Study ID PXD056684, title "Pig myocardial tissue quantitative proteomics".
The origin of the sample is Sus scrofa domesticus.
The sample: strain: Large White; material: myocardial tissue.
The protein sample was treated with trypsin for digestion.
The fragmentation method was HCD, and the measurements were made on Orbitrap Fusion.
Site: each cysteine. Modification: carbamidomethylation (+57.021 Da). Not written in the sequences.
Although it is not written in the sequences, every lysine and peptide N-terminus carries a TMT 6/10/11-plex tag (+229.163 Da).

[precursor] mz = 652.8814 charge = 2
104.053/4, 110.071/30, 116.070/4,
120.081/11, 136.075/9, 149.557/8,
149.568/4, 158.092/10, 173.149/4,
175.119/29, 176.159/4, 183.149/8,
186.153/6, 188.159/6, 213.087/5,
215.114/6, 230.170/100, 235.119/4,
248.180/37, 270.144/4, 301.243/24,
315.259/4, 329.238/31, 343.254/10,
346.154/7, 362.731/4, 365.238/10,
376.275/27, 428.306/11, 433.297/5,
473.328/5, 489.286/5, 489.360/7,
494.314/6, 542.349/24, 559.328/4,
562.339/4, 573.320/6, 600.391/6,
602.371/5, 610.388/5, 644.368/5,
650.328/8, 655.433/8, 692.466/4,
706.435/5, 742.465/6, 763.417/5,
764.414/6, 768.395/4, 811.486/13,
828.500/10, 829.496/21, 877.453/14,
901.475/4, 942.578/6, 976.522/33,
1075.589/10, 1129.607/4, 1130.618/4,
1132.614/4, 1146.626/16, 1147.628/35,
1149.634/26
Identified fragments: y1 175.119; y6 650.328; y7 763.417; y8 877.453; y9 976.522; b1 329.238; b2 428.306; b3 542.349; b4 655.433; b5 742.465; b6 829.496; b7 942.578; y1-NH3 158.092; y2-NH3 215.114; y3-NH3 346.154; b6-H2O 811.486; a1 301.243; p-NH3²⁺ 644.368; imm. M 104.053; tag ion 230.170
Interpretation: VVNISSIMGR
Posterior probability: 0.99
Mods: only the fixed ones
Formula: C53[13C]4H102N15[15N]O16S
Precursor mass error: -0.2 ppm